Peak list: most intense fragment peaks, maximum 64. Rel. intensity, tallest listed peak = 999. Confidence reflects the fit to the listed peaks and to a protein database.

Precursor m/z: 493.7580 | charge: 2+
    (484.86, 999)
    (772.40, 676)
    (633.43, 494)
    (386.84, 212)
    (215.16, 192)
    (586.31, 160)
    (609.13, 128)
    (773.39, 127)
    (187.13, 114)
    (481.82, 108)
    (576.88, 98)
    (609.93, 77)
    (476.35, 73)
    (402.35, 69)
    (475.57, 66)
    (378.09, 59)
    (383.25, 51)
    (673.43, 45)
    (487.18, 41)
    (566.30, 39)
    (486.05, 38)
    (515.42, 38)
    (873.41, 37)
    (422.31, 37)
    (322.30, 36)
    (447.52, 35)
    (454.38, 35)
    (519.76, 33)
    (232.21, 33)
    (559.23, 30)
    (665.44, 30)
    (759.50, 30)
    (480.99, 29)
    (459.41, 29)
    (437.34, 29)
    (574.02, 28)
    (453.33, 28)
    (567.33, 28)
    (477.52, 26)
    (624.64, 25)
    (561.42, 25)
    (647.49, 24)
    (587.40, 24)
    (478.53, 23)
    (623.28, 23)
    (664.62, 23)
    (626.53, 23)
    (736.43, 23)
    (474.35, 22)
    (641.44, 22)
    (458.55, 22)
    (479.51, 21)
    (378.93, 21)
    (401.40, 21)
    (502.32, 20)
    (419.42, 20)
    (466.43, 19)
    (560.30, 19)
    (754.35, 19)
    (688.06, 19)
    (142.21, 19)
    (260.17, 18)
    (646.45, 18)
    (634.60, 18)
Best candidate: LTWTYFR (99%)
Modified residues: none | Chemical formula: C49H67N11O11 | Error: -0.7 ppm | Backbone bonds with an ion: 5 of 6 | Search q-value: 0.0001 | Precursor neutral mass: 985.501 Da
Annotation: 484.86 [parent-H2O++], 772.40 [y5], 386.84 [y5++], 215.16 [b2], 586.31 [y4], 773.39 [y5 iso1], 187.13 [a2], 383.25 [b3-H2O], 873.41 [y6], 322.30 [y2], 665.44 [b5], 587.40 [y4 iso1], 502.32 [b4], 754.35 [y5-H2O]

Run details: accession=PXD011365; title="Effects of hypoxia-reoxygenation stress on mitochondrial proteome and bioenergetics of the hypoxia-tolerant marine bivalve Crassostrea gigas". The sample analysed here came from Magallana gigas. The enzyme used for digestion was trypsin. Fragment tolerance: 0.5 m/z.